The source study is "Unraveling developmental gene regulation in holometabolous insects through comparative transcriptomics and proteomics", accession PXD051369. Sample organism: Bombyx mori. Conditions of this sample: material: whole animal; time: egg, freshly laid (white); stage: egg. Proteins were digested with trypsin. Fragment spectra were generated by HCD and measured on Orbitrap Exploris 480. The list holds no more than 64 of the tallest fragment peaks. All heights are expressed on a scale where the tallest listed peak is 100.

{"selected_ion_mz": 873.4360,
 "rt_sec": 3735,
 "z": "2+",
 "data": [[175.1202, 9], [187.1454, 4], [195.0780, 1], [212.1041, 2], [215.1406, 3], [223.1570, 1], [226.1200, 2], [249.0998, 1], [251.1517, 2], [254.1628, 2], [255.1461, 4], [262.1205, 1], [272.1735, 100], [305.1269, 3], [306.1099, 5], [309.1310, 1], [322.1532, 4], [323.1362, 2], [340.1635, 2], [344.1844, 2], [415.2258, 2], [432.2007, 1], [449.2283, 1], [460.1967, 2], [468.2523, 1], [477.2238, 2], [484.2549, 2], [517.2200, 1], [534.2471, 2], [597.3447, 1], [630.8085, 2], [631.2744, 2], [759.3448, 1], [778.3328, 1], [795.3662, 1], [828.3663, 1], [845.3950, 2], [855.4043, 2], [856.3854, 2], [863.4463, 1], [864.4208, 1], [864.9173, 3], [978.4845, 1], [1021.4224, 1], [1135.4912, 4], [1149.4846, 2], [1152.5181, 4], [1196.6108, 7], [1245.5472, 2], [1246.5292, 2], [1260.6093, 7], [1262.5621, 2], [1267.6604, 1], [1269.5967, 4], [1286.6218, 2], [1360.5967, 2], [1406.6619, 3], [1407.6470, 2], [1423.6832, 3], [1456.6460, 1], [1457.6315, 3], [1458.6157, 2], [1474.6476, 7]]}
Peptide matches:
* TLEAAPNADTGLGM[+15.9949]NVR 0.90
Modified residues: oxidation on M14
Theoretical neutral mass: 1744.8414 Da
Backbone bonds with an ion: 6 of 16
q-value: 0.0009
Peak identities: y1 (175.1202) | y8 (863.4463) | y12 (1260.6093) | y12²⁺ (630.8085) | b2 (215.1406) | b3 (344.1844) | b4 (415.2258) | y12-CH4SO (1196.6108) | b5-H2O (468.2523) | a2 (187.1454) | precursor-H2O²⁺ (864.4208) | precursor-NH3²⁺ (864.9173)